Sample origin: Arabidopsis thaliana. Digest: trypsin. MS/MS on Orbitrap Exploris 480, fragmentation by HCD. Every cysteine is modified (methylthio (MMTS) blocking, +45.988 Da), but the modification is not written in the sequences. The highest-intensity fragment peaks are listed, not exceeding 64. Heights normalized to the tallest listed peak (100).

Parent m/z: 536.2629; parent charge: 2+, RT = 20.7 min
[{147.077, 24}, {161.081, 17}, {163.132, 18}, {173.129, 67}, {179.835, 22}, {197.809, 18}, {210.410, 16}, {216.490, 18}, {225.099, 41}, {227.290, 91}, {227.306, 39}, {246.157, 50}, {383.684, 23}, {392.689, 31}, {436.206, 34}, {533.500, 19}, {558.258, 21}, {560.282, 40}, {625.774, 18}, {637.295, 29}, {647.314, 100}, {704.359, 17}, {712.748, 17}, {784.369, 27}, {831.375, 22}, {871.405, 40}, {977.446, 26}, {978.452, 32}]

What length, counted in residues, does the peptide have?
10 amino acid residues.

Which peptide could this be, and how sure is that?
SLSHSGQEAR [99%]

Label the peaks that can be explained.
* 173.129 = a2
* 225.099 = int. SH
* 246.157 = y2
* 383.684 = y7-H2O++
* 392.689 = y7++
* 436.206 = y8++
* 560.282 = y5
* 647.314 = y6
* 784.369 = y7
* 871.405 = y8

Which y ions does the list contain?
y2, y5, y6, y7 and y8.